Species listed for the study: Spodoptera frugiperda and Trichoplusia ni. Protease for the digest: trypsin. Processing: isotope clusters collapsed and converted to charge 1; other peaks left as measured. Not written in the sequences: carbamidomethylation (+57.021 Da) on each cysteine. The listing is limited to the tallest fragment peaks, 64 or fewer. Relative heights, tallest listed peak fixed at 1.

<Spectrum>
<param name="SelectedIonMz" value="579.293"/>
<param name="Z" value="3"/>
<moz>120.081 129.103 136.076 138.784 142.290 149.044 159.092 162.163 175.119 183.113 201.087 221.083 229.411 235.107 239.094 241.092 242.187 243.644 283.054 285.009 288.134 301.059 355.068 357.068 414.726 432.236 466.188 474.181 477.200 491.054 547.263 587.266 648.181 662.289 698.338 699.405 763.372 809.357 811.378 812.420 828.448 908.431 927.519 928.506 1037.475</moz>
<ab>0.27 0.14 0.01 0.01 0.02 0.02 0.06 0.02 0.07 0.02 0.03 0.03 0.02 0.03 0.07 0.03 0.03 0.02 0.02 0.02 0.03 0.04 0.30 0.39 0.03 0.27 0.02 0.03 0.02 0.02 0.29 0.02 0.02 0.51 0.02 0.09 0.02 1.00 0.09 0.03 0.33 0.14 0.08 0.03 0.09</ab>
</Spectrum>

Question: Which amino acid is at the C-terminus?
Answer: Arginine, written R.

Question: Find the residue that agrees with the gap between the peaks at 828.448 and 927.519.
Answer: The gap is 99.071, which matches valine (V), residue mass 99.068.

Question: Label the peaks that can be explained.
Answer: 809.357 = y(6); 662.289 = y(5); 828.448 = b(7); 547.263 = y(4); 120.081 = immonium F; 432.236 = y(3); 908.431 = y(7); 1037.475 = y(8); 699.405 = b(6); 927.519 = b(8); 175.119 = y(1); 159.092 = immonium W; 414.726 = b(7)(2+); 474.181 = DTQE internal; 242.187 = b(2); 477.200 = VFDD internal

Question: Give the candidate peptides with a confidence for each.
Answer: LKLDTQEVFDDWAR - high, 99%

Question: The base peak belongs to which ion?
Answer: Peak at m/z 809.357, assigned y(6): the last 6 residues (FDDWAR), charge 1+.